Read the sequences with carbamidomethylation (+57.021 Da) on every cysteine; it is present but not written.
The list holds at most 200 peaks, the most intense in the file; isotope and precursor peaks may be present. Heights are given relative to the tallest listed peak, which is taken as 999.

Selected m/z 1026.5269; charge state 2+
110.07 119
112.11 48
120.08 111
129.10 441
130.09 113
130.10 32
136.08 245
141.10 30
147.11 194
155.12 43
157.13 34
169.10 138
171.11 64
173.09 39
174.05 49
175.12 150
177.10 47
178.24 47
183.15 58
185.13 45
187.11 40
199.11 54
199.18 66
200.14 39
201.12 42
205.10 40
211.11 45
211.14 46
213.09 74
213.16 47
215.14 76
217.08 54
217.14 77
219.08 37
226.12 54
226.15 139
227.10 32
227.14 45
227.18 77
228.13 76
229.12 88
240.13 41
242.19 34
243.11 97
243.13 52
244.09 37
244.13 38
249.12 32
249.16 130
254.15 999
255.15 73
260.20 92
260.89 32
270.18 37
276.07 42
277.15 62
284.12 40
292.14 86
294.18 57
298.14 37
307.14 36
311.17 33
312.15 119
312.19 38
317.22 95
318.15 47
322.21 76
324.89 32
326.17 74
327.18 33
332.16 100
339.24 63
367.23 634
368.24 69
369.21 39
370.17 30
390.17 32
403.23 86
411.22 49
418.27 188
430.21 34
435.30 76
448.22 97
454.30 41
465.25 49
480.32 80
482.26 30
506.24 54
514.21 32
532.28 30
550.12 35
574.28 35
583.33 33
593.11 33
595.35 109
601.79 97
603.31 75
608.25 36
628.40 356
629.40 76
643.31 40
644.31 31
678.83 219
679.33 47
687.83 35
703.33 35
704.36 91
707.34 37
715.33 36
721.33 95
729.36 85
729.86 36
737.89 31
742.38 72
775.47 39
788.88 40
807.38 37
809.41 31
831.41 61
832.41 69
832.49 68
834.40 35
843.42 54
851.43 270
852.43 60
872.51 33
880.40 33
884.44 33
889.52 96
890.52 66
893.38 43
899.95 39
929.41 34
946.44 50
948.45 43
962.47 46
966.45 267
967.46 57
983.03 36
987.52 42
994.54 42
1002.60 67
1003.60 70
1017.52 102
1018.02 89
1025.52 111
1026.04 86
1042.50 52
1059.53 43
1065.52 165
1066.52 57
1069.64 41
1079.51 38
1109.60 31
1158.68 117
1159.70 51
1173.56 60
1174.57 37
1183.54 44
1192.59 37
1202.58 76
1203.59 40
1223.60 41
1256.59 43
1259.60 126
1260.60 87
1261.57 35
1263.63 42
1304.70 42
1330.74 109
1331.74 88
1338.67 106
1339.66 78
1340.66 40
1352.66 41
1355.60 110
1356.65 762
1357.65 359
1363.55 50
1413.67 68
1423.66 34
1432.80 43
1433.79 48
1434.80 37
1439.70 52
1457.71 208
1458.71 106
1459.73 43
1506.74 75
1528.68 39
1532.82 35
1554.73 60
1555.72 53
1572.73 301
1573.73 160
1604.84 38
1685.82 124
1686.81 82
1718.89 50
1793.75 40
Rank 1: (+26.02)-INLIDTPGHVDFTAEVER
Reliability: 85%
Theoretical neutral mass: 2051.0324 Da; Precursor mass error: +3.4 ppm; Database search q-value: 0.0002; Protein match: Elongation factor G (fusA, A0A0S3UJJ2); Organism: Prevotella intermedia; Precursor neutral mass: 2051.039 Da; Residues the ladder does not order: I1-N2, A14-E15, V16-E17
Peak annotations: {"175.12": "y1", "403.23": "y3", "603.31": "y5", "704.36": "y6", "851.43": "y7", "966.45": "y8", "1065.52": "y9", "1202.58": "y10", "601.79": "y10++", "1259.60": "y11", "1356.65": "y12", "678.83": "y12++", "1457.71": "y13", "729.36": "y13++", "1572.73": "y14", "1685.82": "y15", "843.42": "y15++", "899.95": "y16++", "254.15": "b2", "367.23": "b3", "480.32": "b4", "595.35": "b5", "987.52": "b9", "834.40": "y7-NH3", "948.45": "y8-H2O", "1439.70": "y13-H2O", "1554.73": "y14-H2O", "112.11": "a1", "226.15": "a2", "339.24": "a3", "1017.52": "parent-H2O++", "171.11": "internal TP-CO", "173.09": "internal TA", "199.11": "internal TP", "199.18": "internal LI-CO", "200.14": "internal NL-CO", "201.12": "internal ID-CO", "217.08": "internal DT", "227.18": "internal LI", "228.13": "internal NL", "229.12": "internal ID", "249.12": "internal FT", "292.14": "internal PGH", "506.24": "internal PGHVD", "110.07": "imm(H)", "120.08": "imm(F)", "255.15": "b2 isotope", "368.24": "b3 isotope", "729.86": "y13++ isotope", "852.43": "y7 isotope", "967.46": "y8 isotope", "1018.02": "parent-H2O++ isotope", "1066.52": "y9 isotope", "1203.59": "y10 isotope", "1260.60": "y11 isotope", "1357.65": "y12 isotope", "1458.71": "y13 isotope", "1555.72": "y14-H2O isotope", "1573.73": "y14 isotope", "1686.81": "y15 isotope"}

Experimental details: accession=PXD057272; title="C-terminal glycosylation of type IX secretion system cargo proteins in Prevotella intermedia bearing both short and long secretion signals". organism=Prevotella intermedia ATCC 25611 = DSM 20706. Conditions of this sample: strain: ATCC 25611; medium: brain-heart infusion and tryptic soy broth with hemin, vitamin K and cysteine; time: 24 h growth. The proteins were cleaved with trypsin. Measurements were performed with Orbitrap Fusion Lumos as the instrument.